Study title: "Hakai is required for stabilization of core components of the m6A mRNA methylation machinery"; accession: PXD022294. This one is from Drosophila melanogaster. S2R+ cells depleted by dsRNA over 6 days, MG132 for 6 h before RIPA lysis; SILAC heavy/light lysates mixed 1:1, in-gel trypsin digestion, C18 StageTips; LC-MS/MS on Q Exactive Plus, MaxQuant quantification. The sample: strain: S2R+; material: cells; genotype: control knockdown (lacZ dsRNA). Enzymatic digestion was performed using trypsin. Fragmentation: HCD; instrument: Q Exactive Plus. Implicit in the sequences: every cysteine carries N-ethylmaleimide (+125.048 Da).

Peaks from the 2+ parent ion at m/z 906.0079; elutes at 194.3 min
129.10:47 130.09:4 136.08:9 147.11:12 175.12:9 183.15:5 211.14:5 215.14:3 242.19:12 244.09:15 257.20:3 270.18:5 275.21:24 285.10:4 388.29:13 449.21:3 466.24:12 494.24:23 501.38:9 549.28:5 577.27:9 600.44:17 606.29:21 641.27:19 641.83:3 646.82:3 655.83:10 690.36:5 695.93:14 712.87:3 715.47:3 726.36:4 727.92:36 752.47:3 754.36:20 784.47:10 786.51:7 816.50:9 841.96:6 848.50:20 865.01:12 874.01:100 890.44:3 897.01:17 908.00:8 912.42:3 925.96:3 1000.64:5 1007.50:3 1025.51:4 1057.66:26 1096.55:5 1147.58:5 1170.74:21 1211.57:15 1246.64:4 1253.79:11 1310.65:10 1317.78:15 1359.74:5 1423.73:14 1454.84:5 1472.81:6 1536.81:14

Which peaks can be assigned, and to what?
147.11 (y1 +K), 275.21 (y2 +K), 388.29 (y3 +L), 501.38 (y4 +L), 600.44 (y5 +V), 715.47 (y6 +D), 786.51 (y7 +A), 1000.64 (y9 +TL), 1057.66 (y10 +G), 1170.74 (y11 +I), 1317.78 (y12 +M(+15.99)), 1454.84 (y13 +H), 727.92 (y13^2+), 784.47 (y14^2+ +L), 848.50 (y16^2+ +GA), 244.09 (b3 +DGA), 494.24 (b5 +LH), 641.27 (b6 +M(+15.99)), 754.36 (b7 +I), 912.42 (b9 +GT), 1025.51 (b10 +L), 1096.55 (b11 +A), 1211.57 (b12 +D), 606.29 (b12^2+), 1310.65 (b13 +V), 655.83 (b13^2+), 1423.73 (b14 +L), 1536.81 (b15 +L), 129.10 (y1-H2O), 130.09 (y1-NH3), 257.20 (y2-H2O), 1253.79 (y12-CH4SO), 695.93 (y13-CH4SO^2+), 752.47 (y14-CH4SO^2+), 816.50 (y16-CH4SO^2+), 577.27 (b6-CH4SO), 690.36 (b7-CH4SO), 1007.50 (b10-H2O), 1147.58 (b12-CH4SO), 1246.64 (b13-CH4SO), 646.82 (b13-H2O^2+), 1359.74 (b14-CH4SO), 1472.81 (b15-CH4SO), 466.24 (a5), 726.36 (a7), 874.01 (precursor-CH4SO^2+), 897.01 (precursor-H2O^2+), 215.14 (int. TL), 242.19 (int. LK), 285.10 (int. HM(+15.99))

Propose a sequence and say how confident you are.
{"DGALHM(+15.99)IGTLADVLLKK": "99%"}

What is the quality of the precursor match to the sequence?
The theoretical m/z is 906.0084, which gives an error of -0.6 ppm.